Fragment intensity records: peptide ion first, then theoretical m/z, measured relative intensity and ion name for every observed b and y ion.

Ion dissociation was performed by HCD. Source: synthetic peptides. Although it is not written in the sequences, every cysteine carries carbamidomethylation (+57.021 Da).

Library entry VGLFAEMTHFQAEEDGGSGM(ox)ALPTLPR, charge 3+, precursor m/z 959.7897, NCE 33
157.0972	59 <b2+>
175.1190	105 <y1+>
270.1812	178 <b3+>
272.1717	197 <y2+>
292.1818	38 <y5++>
486.3035	50 <y4+>
558.2975	47 <y11++>
583.3562	1000 <y5+>
696.4403	143 <y6+>
767.4774	190 <y7+>
914.5128	31 <y8+>
971.5342	72 <y9+>
986.4764	42 <b9+>
1058.5663	40 <y10+>
1133.5448	63 <b10+>
1172.6093	67 <y12+>
1195.5413	31 <y22++>
1261.6034	89 <b11+>
1287.6361	53 <y13+>
1304.5940	22 <y24++>
1332.6405	63 <b12+>
1416.6787	21 <y14+>
1461.6831	44 <b13+>
1590.7257	28 <b14+>
1705.7527	28 <b15+>
1744.8170	21 <y17+>

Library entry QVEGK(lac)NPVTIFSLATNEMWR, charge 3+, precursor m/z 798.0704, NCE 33
175.1190	549 <y1+>
228.1343	271 <b2+>
361.1983	184 <y2+>
413.2087	99 <b7++>
414.1983	94 <b4+>
462.7429	131 <b8++>
492.2387	210 <y3+>
614.3144	131 <b5+>
621.2814	197 <y4+>
728.3574	553 <b6+>
735.3243	254 <y5+>
836.3719	786 <y6+>
907.4091	1000 <y7+>
924.4785	133 <b8+>
1020.4931	394 <y8+>
1025.5262	186 <b9+>
1107.5251	768 <y9+>
1138.6102	122 <b10+>
1254.5936	467 <y10+>
1367.6776	198 <y11+>
1468.7253	392 <y12+>

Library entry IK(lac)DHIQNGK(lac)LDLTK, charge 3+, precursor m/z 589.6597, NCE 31
147.1128	292 <y1+>
248.1605	57 <y2+>
283.6503	7 <b4++>
314.2074	38 <b2+>
340.1923	7 <b5++>
361.2445	158 <y3+>
404.2216	58 <b6++>
429.2344	57 <b3+>
461.2431	49 <b7++>
480.7717	13 <y8++>
544.8010	11 <y9++>
566.2933	125 <b4+>
589.3555	1000 <y5+>
669.8724	11 <y11++>
703.8674	9 <b11++>
789.4716	53 <y6+>
807.4359	159 <b6+>
846.4931	44 <y7+>
921.4789	33 <b7+>
960.5360	131 <y8+>
978.5003	76 <b8+>
1088.5946	16 <y9+>
1178.6165	12 <b9+>
1201.6787	15 <y10+>

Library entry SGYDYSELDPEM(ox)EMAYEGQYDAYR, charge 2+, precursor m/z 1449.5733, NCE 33
175.1190	363 <y1+>
338.1823	248 <y2+>
409.2194	890 <y3+>
423.1510	526 <b4+>
872.3897	1000 <y7+>
1001.4323	631 <y8+>
1164.4956	759 <y9+>
1235.5327	639 <y10+>